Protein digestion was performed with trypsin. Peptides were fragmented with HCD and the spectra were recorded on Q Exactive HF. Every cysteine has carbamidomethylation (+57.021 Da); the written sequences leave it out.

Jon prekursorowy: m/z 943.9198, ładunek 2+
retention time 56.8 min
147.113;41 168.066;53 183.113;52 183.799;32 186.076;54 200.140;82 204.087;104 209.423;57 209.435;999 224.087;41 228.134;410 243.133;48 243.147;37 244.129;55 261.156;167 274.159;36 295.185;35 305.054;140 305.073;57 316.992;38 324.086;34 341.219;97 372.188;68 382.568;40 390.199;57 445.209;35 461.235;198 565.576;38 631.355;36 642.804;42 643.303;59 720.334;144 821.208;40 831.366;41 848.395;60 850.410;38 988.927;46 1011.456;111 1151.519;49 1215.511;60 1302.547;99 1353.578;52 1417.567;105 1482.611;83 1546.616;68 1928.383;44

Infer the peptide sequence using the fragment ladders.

Precursor neutral mass is 1885.825 Da (m/z 943.9198, charge state 2+).

From a start of water plus a proton (19.018), the y ions read from the C-terminal end:
y1 147.113: +128.095 = K
y2 261.156: +114.043 = N
y3 390.199: +129.043 = E
y4 461.235: +71.036 = A
y6 720.334: +259.099 = a gap, perhaps C(+57.02) + V, or M + Q
y7 848.395: +128.061 = Q
y8 1011.456: +163.061 = Y
y10 1215.511: +204.055 = a gap, perhaps G + M(+15.99)
y11 1302.547: +87.036 = S
y12 1417.567: +115.020 = D
y13 1546.616: +129.049 = E
Delta (MH+ - last y): 340.22 = a gap, not read here

We read the b series from the N-terminus, starting from a proton (1.007):
b2 228.134: +227.127 = a gap, perhaps A + R, or L/I + N, or Q + V
b3 341.219: +113.085 = L/I

What the steps support is {227.127}LEDS{204.055}YQ{259.099}AENK; they leave the rest open. L stands for leucine or isoleucine, which have the same mass.

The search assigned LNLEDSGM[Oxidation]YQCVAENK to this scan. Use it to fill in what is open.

- LN: calculated 227.127, observed 227.127
- GM[Oxidation]: calculated 204.057, observed 204.055
- C[Carbamidomethyl]V: calculated 259.099, observed 259.099
Total: 1885.819 Da calculated, 1885.825 Da from the precursor.

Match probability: 99%
Identified fragments:
147.113 y1
200.140 a2
228.134 b2
243.133 int(LE)
243.147 y2-H2O
244.129 y2-NH3
261.156 y2
341.219 b3
372.188 y3-H2O
390.199 y3
461.235 y4
720.334 y6
831.366 y7-NH3
848.395 y7
1011.456 y8
1151.519 y10-CH4SO
1215.511 y10
1302.547 y11
1353.578 y12-CH4SO
1417.567 y12
1482.611 y13-CH4SO
1546.616 y13